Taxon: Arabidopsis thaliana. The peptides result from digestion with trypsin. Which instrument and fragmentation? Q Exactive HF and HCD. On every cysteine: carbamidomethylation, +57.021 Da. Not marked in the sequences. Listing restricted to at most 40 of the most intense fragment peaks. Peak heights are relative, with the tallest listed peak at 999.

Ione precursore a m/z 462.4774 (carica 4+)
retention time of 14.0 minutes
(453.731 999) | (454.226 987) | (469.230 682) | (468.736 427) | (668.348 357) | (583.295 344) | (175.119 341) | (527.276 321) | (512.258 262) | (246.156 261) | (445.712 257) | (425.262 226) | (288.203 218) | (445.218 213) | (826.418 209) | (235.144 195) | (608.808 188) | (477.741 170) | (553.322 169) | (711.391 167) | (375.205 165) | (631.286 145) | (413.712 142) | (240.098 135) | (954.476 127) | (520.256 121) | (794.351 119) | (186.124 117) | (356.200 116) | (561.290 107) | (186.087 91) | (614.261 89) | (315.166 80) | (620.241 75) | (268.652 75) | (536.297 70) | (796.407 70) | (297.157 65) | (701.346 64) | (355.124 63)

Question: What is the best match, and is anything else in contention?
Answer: GKEMGQYVQDKAHEAR (prob. 0.99)

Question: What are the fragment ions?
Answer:
  175.119 y1
  246.156 y2
  512.258 y4
  583.295 y5
  711.391 y6
  356.200 y6++
  826.418 y7
  413.712 y7++
  954.476 y8
  477.741 y8++
  527.276 y9++
  608.808 y10++
  701.346 y12++
  186.124 b2
  315.166 b3
  631.286 b6
  794.351 b7
  468.736 y8-H2O++
  469.230 y8-NH3++
  297.157 b3-H2O
  614.261 b6-NH3
  186.087 int. GQ

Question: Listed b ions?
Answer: b2, b3, b6 and b7.

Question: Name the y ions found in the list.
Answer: y1, y2, y4, y5, y6, y7, y8, y9, y10 and y12.